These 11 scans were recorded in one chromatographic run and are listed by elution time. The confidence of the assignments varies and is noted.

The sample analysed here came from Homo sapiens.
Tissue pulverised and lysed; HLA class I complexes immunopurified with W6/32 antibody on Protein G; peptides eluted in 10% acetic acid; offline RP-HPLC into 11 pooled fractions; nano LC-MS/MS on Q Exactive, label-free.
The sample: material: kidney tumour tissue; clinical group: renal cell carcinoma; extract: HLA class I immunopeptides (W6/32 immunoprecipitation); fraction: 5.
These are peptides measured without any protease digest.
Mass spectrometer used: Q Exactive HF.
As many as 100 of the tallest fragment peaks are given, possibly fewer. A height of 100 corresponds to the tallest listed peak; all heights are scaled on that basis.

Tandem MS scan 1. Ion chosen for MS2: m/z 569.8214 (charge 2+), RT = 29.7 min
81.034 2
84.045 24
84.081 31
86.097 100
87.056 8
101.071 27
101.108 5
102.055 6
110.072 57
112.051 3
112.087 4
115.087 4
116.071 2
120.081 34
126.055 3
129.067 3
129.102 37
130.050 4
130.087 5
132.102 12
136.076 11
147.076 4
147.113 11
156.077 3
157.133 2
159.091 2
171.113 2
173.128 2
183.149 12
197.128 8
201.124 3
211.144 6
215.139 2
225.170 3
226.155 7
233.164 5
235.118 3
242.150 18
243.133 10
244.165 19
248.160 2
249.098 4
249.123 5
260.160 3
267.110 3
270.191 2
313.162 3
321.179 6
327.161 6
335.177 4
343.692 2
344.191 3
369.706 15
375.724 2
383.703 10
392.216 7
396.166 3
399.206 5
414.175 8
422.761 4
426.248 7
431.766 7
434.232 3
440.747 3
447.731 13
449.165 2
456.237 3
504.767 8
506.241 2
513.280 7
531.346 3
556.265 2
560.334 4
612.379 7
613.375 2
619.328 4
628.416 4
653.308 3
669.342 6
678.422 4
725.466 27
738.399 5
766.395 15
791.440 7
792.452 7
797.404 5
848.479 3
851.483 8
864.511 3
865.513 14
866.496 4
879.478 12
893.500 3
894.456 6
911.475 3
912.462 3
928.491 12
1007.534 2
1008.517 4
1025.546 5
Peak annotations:
  84.045 Imm-Q-NH3
  86.097 Imm-L/I
  101.071 Imm-Q
  110.072 Imm-H
  112.087 Imm-R-NH3
  120.081 Imm-F
  132.102 y1
  183.149 a2
  211.144 b2
  242.150 y2-H2O
  243.133 y2-NH3
  260.160 y2
  383.703 b6²⁺
  456.237 y7-NH3²⁺
  504.767 y8-NH3²⁺
  506.241 int PHRD
  513.280 y8²⁺
  556.265 int HRDF
  619.328 b5
  738.399 a6
  766.395 b6
  791.440 y6
  851.483 a7
  879.478 b7
  911.475 y7-NH3
  928.491 y7
  1007.534 b8
  1008.517 y8-NH3
  1025.546 y8
Plausible peptides:
  LPHRDFLQI - 0.99

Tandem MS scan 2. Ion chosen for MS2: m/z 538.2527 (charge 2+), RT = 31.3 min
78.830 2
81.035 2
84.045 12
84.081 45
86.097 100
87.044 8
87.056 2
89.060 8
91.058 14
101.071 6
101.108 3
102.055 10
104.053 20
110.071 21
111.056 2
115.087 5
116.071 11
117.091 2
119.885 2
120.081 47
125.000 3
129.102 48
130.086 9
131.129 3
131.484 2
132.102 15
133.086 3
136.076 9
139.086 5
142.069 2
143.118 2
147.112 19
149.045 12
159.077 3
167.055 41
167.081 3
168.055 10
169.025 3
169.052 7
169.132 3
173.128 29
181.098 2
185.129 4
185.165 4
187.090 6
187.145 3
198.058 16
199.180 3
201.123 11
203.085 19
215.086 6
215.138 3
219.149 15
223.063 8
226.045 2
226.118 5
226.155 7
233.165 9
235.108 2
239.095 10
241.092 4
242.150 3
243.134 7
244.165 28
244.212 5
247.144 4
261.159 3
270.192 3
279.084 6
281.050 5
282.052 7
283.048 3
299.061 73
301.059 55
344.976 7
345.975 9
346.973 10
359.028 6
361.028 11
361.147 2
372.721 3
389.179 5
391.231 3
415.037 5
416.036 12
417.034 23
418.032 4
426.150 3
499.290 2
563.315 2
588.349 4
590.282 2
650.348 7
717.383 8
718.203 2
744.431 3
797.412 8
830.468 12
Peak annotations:
  84.081 Imm-K-NH3
  101.108 Imm-K
  104.053 Imm-M
  120.081 Imm-F
  129.102 y1-H2O
  130.086 y1-NH3
  147.112 y1
  215.086 b2-CH4SO
  226.155 y2-H2O
  244.165 y2
  279.084 b2
  391.231 y3
  426.150 b3
  563.315 y5
  650.348 y6
  797.412 y7
Plausible peptides:
  M(ox)MFSATFPK - 0.70
  MM(ox)FSATFPK - 0.20
The site of the modification is ambiguous.

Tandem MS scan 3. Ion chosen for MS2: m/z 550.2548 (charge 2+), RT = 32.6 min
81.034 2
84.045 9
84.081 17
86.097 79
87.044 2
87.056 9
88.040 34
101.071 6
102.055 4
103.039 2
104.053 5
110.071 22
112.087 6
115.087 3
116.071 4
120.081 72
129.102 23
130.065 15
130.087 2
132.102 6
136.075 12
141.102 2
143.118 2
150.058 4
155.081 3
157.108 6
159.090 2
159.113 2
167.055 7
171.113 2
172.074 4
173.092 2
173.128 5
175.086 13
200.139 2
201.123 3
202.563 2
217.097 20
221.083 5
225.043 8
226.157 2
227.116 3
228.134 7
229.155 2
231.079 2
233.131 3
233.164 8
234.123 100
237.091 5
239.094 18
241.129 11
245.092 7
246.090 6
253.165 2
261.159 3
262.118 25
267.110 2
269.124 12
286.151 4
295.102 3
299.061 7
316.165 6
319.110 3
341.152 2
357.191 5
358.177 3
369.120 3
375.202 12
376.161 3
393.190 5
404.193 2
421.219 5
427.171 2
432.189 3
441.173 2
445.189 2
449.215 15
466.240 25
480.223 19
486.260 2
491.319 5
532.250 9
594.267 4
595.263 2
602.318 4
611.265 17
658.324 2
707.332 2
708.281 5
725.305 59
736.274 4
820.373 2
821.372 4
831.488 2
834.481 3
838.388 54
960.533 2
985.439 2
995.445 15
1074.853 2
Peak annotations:
  86.097 Imm-L/I
  87.056 a1
  104.053 Imm-M
  112.087 Imm-R-NH3
  120.081 Imm-F
  150.058 y1
  200.139 int LN-CO
  228.134 int LN
  233.164 int FL-CO
  234.123 a2
  237.091 y2
  245.092 b2-NH3
  246.090 int NM
  261.159 int FL
  262.118 b2
  357.191 b3-H2O
  358.177 b3-NH3
  375.202 b3
  376.161 y3-NH3
  393.190 y3
  480.223 y4
  611.265 y5
  708.281 y6-NH3
  725.305 y6
  820.373 y7-H2O
  838.388 y7
Plausible peptides:
  NFLNMSRSM - 0.99

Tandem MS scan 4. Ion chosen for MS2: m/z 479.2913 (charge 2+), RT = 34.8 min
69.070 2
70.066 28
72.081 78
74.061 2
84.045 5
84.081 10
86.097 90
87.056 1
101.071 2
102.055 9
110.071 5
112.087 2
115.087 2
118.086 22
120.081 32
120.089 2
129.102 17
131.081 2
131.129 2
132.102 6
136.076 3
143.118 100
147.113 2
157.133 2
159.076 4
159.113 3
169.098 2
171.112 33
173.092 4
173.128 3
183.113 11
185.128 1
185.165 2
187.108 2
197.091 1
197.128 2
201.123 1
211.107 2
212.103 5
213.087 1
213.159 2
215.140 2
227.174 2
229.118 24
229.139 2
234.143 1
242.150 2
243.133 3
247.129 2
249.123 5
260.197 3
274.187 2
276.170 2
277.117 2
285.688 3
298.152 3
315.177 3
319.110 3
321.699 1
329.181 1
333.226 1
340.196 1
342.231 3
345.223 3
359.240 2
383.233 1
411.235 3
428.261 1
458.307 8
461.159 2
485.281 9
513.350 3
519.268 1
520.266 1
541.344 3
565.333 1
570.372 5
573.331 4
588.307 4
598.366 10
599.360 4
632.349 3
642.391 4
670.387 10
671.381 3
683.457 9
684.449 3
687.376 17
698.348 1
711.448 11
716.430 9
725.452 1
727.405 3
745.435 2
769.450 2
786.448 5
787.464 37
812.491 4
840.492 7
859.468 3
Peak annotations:
  72.081 Imm-V
  84.045 Imm-E-H2O
  86.097 Imm-L/I
  102.055 Imm-E
  112.087 Imm-R-NH3
  118.086 y1
  131.081 int AS-CO
  143.118 a2
  157.133 int LA-CO
  159.076 int AS
  171.112 b2
  185.128 int LA
  215.140 int IE-CO
  227.174 int LI
  229.118 y2-H2O
  234.143 b5-H2O²⁺
  242.150 b3
  243.133 int IE
  247.129 y2
  315.177 int ASR
  329.181 b4
  428.261 int LASR
  485.281 b5
  570.372 a6
  598.366 b6
  683.457 a7
  711.448 b7
  716.430 y6
  769.450 y7-H2O
  787.464 y7
  840.492 b8
Plausible peptides:
  GLASRLIEV - 0.99

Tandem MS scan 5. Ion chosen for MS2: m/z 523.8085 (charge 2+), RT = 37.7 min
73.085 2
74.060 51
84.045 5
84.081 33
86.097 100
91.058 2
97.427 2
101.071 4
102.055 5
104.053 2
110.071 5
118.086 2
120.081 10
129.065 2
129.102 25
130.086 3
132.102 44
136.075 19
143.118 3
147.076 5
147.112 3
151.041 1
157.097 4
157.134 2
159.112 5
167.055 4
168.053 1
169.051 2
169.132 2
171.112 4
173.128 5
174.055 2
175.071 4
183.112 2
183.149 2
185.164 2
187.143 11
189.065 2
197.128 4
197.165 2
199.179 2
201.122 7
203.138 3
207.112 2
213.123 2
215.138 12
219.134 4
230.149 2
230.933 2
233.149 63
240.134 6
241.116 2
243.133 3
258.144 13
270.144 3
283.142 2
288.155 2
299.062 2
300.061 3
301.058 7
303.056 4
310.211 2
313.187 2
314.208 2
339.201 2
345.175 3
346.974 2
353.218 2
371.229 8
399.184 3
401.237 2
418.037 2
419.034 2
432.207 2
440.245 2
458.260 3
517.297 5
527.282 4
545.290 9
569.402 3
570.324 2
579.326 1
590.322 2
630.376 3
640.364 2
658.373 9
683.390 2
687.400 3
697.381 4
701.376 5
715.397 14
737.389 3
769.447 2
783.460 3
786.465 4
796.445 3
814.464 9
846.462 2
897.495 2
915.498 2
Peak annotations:
  74.060 Imm-T
  84.045 Imm-E-H2O
  84.081 Imm-K-NH3
  86.097 Imm-L/I
  102.055 Imm-E
  129.102 int GV-CO
  132.102 y1
  143.118 int IG-CO
  147.076 int SS-CO
  157.097 int GV
  171.112 int IG
  173.128 int SI-CO
  175.071 int SS
  183.112 int SI-H2O
  201.122 int SI
  215.138 y2-H2O
  230.149 a2
  233.149 y2
  240.134 b2-H2O
  241.116 b2-NH3
  258.144 b2
  270.144 int SSI-H2O
  288.155 int SSI
  314.208 y3-H2O
  345.175 b3
  371.229 y4-H2O
  401.237 int SSII
  432.207 b4
  458.260 b9²⁺
  517.297 a5
  527.282 b5-H2O
  545.290 b5
  630.376 a6
  640.364 b6-H2O
  658.373 b6
  687.400 a7
  697.381 b7-H2O
  715.397 b7
  786.465 a8
  796.445 b8-H2O
  814.464 b8
  897.495 b9-H2O
Plausible peptides:
  KESSIIGVTL - 0.99

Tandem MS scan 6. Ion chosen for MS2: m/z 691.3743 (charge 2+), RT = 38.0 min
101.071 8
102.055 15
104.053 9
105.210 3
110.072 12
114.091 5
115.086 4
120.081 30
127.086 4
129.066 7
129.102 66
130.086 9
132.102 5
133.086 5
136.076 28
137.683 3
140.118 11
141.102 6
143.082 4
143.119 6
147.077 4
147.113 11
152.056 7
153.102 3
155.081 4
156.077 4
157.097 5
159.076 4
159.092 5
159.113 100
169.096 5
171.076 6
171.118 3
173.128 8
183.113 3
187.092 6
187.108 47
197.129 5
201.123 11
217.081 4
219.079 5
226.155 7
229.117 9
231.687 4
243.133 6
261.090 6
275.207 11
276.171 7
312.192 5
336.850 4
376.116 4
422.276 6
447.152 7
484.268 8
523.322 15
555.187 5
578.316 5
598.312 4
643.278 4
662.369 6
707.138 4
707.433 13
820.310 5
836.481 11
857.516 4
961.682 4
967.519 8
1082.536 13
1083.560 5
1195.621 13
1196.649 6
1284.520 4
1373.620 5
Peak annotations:
  102.055 Imm-E
  104.053 Imm-M
  120.081 Imm-F
  129.102 y1-H2O
  130.086 y1-NH3
  147.113 y1
  159.113 a2
  169.096 b2-H2O
  187.108 b2
  201.123 int LD-CO
  229.117 int LD
  261.090 int ME
  275.207 y2
  276.171 int FK
  376.116 int DME
  422.276 y3
  447.152 int DMEA
  484.268 y8²⁺
  523.322 y4
  598.312 y10²⁺
  707.433 y6
  836.481 y7
  967.519 y8
  1082.536 y9
  1195.621 y10
Plausible peptides:
  SVLDMEAITFKK - 0.99

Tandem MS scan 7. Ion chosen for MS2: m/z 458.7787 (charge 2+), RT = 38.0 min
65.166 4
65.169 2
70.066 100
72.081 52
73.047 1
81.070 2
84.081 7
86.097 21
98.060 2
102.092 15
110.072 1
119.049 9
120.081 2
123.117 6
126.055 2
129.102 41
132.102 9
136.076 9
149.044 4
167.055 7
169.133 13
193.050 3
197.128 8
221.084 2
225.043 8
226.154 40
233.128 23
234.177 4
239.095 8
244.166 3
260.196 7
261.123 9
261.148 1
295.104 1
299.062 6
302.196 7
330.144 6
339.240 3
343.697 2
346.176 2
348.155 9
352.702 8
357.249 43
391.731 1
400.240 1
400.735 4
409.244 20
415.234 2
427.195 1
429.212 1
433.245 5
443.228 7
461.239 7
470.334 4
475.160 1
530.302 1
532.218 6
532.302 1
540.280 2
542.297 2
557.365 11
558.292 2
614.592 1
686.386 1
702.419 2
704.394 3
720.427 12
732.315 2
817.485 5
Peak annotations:
  70.066 Imm-P
  72.081 Imm-V
  84.081 Imm-K-NH3
  86.097 Imm-L/I
  132.102 y1
  136.076 Imm-Y
  169.133 a2
  197.128 b2
  226.154 int PK
  233.128 int PY-CO
  260.196 y2
  261.123 int PY
  330.144 int PYS-H2O
  339.240 y3-H2O
  348.155 int PYS
  357.249 y3
  400.240 y7-H2O²⁺
  400.735 y7-NH3²⁺
  409.244 y7²⁺
  429.212 b4-H2O
  461.239 int PYSL
  470.334 y4
  542.297 b5-H2O
  557.365 y5
  558.292 int PYSLP
  686.386 int PYSLPK
  702.419 y6-H2O
  720.427 y6
  817.485 y7
Plausible peptides:
  VPYSLPKL - 0.99

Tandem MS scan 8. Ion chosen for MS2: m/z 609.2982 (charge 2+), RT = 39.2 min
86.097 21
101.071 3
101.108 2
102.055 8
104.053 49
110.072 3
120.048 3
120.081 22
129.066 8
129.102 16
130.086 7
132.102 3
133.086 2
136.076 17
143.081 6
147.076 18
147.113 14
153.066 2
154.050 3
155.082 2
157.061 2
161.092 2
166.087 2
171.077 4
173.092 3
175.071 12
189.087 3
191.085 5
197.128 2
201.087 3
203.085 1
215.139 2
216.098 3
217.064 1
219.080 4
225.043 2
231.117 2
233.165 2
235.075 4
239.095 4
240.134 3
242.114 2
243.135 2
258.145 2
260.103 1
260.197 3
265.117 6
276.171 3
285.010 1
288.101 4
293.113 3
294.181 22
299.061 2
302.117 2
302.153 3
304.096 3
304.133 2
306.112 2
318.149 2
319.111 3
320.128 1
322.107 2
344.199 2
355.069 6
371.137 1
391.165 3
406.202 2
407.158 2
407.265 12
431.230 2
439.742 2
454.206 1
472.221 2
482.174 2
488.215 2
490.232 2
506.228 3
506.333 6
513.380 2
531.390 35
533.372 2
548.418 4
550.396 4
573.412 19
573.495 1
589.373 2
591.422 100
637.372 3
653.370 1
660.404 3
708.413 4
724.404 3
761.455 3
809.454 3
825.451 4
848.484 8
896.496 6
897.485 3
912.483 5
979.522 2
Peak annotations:
  86.097 Imm-L/I
  101.108 Imm-K
  104.053 Imm-M
  120.081 Imm-F
  129.102 y1-H2O
  130.086 y1-NH3
  147.076 a2
  147.113 y1
  157.061 b2-H2O
  175.071 b2
  276.171 y2-H2O
  288.101 b3-H2O
  294.181 y2
  302.117 int MST-H2O
  306.112 b3
  318.149 int AM(ox)V
  320.128 int MST
  391.165 int MSTA
  407.158 int SMST
  407.265 y3
  431.230 int AM(ox)VI
  506.333 y4
  589.373 y5-CH4SO
  653.370 y5
  660.404 y6-CH4SO
  724.404 y6
  761.455 y7-CH4SO
  825.451 y7
  848.484 y8-CH4SO
  912.483 y8
  979.522 y9-CH4SO
Plausible peptides:
  SSMSTAM(ox)VIFK - 0.80
  SSM(ox)STAMVIFK - 0.20
The site of the modification is ambiguous.

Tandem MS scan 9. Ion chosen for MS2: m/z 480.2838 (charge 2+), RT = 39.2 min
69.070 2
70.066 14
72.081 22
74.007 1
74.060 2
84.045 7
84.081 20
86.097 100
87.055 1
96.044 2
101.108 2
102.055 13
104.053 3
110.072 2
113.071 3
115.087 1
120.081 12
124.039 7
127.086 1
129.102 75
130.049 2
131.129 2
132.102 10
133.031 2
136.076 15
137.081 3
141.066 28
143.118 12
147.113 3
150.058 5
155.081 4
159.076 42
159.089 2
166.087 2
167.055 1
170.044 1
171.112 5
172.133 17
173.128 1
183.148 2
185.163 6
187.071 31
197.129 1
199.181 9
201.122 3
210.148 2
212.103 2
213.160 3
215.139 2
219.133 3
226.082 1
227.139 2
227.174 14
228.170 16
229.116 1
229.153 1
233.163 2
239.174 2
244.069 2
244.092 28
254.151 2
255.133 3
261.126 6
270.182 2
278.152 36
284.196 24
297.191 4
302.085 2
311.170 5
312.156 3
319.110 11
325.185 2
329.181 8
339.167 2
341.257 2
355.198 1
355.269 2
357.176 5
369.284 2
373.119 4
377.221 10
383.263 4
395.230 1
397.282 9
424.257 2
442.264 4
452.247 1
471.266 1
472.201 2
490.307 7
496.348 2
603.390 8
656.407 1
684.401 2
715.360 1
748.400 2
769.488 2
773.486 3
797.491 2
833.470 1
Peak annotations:
  72.081 Imm-V
  84.045 Imm-E-H2O
  84.081 Imm-K-NH3
  86.097 Imm-L/I
  101.108 Imm-K
  102.055 Imm-E
  104.053 Imm-M
  150.058 y1
  159.076 a2
  187.071 b2
  226.082 b3-H2O
  244.092 b3
  261.126 y2-NH3
  278.152 y2
  284.196 int GLI
  329.181 a4
  339.167 b4-H2O
  341.257 int IVK
  357.176 b4
  377.221 y3
  397.282 int GLII
  452.247 b5-H2O
  490.307 y4
  603.390 y5
  773.486 y7
Plausible peptides:
  GEGLIIVKM - 0.99

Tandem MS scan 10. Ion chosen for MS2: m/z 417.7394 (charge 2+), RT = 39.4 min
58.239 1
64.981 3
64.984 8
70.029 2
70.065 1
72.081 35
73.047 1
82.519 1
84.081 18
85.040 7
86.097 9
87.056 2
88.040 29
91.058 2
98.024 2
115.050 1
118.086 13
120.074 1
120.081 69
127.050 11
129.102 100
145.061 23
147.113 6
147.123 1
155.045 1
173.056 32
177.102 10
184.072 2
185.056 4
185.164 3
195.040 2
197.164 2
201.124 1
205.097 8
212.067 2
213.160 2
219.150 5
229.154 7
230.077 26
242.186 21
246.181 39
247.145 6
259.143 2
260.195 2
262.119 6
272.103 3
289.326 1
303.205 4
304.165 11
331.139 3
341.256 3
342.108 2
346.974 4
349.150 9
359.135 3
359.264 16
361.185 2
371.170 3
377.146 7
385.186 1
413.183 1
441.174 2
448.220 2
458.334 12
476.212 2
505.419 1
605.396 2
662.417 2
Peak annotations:
  72.081 Imm-V
  84.081 Imm-K-NH3
  86.097 Imm-L/I
  87.056 int GG-CO
  88.040 a1
  115.050 int GG
  118.086 y1
  120.081 Imm-F
  145.061 a2
  155.045 b2-H2O
  173.056 b2
  177.102 int GF-CO
  185.164 int VL-CO
  205.097 int GF
  212.067 b3-H2O
  213.160 int VL
  219.150 int FV-CO
  229.154 y2-NH3
  230.077 b3
  242.186 int LK
  246.181 y2
  247.145 int FV
  262.119 int GGF
  303.205 y5²⁺
  304.165 int GFV
  341.256 y3-H2O
  349.150 a4
  359.135 b4-H2O
  359.264 y3
  361.185 int GGFV
  377.146 b4
  448.220 a5
  458.334 y4
  476.212 b5
  605.396 y5
  662.417 y6
Plausible peptides:
  DGGFVLKV - 0.95

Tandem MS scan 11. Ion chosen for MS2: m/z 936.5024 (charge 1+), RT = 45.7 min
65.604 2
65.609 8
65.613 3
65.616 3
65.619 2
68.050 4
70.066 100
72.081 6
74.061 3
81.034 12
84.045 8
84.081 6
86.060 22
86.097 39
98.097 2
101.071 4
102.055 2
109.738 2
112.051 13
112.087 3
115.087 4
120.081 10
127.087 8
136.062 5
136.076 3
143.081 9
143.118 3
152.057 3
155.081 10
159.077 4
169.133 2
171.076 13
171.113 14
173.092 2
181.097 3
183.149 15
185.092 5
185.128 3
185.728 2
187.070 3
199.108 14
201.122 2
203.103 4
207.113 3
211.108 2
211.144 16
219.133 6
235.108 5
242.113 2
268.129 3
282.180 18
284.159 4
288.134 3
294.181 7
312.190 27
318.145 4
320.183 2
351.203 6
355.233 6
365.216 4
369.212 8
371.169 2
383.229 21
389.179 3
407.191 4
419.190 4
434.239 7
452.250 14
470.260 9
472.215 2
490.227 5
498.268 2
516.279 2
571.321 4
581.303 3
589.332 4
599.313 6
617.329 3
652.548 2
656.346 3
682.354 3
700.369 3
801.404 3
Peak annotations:
  70.066 Imm-P
  72.081 Imm-V
  74.061 a1
  86.097 Imm-L/I
  120.081 Imm-F
  159.077 int AS
  171.113 a2
  183.149 int PL-CO
  185.092 int TT-H2O
  185.128 int LA
  199.108 b2
  201.122 y2-H2O
  203.103 int TT
  207.113 int SF-CO
  211.144 int PL
  219.133 y2
  235.108 int SF
  282.180 int PLA
  312.190 b3
  320.183 y3
  355.233 a4
  365.216 b4-H2O
  369.212 int PLAS
  383.229 b4
  407.191 int ASFT
  452.250 b5-H2O
  470.260 b5
  516.279 int PLASF
  589.332 a6
  599.313 b6-H2O
  617.329 b6
  700.369 b7-H2O
Plausible peptides:
  TPLASFTTV - 0.99